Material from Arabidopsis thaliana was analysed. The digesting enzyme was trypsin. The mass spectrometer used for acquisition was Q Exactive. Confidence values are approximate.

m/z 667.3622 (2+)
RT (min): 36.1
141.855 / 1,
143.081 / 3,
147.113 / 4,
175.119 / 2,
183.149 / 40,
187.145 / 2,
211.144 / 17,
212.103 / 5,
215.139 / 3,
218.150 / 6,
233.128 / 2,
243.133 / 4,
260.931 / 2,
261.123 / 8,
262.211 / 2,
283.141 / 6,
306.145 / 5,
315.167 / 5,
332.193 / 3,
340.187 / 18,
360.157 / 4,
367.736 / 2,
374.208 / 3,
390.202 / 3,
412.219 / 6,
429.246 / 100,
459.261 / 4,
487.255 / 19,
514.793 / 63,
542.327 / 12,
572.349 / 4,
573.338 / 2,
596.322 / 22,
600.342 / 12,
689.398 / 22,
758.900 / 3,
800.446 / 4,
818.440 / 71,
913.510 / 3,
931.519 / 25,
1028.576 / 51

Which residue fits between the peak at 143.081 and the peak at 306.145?
Peak-to-peak difference 163.064; matches tyrosine (Y), residue mass 163.063.

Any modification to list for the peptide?
None.

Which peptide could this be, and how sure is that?
#1 AAYPIEFIPNAK: 99%

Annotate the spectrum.
ion	m/z
y1	147.11
y2	218.15
y3	332.19
y4	429.25
y5	542.33
y6	689.40
y7	818.44
y8	931.52
y9	1028.58
y9 2+	514.79
y10 2+	596.32
b2	143.08
b3	306.15
y3-NH3	315.17
y4-NH3	412.22
y8-H2O	913.51
int(PI-CO)	183.15
int(PI)	211.14
int(PN)	212.10
int(IE-CO)	215.14
int(YP-CO)	233.13
int(IE)	243.13
int(YP)	261.12
int(PNA)	283.14
int(PIE)	340.19
int(YPI)	374.21
int(IEF)	390.20
int(PIEF)	487.26
int(PIEFI)	600.34

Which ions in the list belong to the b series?
b2 and b3.

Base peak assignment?
That peak, m/z 429.246, is y4: the last 4 residues (PNAK), charge 1+.